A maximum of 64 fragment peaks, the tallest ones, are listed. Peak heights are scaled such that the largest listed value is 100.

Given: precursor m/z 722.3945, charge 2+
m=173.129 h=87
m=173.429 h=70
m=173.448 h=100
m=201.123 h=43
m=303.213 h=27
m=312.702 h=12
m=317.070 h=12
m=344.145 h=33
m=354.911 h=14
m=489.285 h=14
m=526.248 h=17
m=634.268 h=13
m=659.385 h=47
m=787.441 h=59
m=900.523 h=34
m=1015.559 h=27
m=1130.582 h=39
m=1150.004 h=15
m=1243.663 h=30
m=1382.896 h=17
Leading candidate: SILDDIQGIGEKR
ID confidence: high, 99%
Other contenders: -
Precursor error: +1.1 ppm | Bonds covered: 7 of 12
Peak labels:
ion	m/z
y2	303.213
y6	659.385
y7	787.441
y8	900.523
y9	1015.559
y10	1130.582
y11	1243.663
b2	201.123
b5-H2O	526.248
a2	173.129
LDD internal	344.145

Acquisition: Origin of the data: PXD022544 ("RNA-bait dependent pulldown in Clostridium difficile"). The sample originates from Clostridioides difficile 630. The sample: strain: 630; material: cell lysate; extract: RNA-bait pull-down eluate (streptavidin beads). The digest was prepared with trypsin. MS2 spectra: HCD, acquired on Orbitrap Fusion.